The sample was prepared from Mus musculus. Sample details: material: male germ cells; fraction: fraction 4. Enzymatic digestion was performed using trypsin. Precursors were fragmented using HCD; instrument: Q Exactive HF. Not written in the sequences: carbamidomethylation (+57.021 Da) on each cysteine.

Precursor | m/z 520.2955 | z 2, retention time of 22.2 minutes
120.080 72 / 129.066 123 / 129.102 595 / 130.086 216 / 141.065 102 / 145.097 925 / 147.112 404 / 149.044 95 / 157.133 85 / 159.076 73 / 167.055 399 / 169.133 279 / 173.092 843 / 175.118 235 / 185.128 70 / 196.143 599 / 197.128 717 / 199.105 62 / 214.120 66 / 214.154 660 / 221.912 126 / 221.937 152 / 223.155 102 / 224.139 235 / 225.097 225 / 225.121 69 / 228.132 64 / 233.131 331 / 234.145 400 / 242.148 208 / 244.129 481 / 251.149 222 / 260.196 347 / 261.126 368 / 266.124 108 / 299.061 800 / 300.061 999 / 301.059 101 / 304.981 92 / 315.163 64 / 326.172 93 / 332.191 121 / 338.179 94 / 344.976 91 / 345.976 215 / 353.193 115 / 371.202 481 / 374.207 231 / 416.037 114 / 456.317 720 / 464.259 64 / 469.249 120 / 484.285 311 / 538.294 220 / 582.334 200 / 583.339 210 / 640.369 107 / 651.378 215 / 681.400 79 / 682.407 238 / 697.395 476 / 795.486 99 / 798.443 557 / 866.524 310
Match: QLTGGVLHSK (secure, 99%)
PTMs: none
Molecular formula: C45H78N14O14
Calculated monoisotopic mass: 1038.5822 Da
Mass error: -5.5 ppm
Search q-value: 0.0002
Source protein: 5'-3' exonuclease PLD4 (Pld4, Q8BG07)
Organism: Mus musculus
Observed mass: 1038.576 Da
Ions assigned:
- a2, 214.154
- y1-H2O, 129.102
- y8, 798.443
- y3, 371.202
- y7, 697.395
- y1, 147.112
- y2, 234.145
- y4, 484.285
- b2-H2O, 224.139
- b6-H2O, 538.294
- y1-NH3, 130.086
- b7-H2O, 651.378
- b2, 242.148
- y3-H2O, 353.193
- y6, 640.369
- int LHS, 338.179
- b3-NH3, 326.172
- b2-NH3, 225.121
- int GGV, 214.120
- int TGGV, 315.163
Further peaks fit a co-eluting peptide: TAALVLHGQK, charge 2, m/z 519.31; its peaks: b2 173.092, b3 244.129, y3 332.191, y4 469.249, y5 582.334, y6 681.400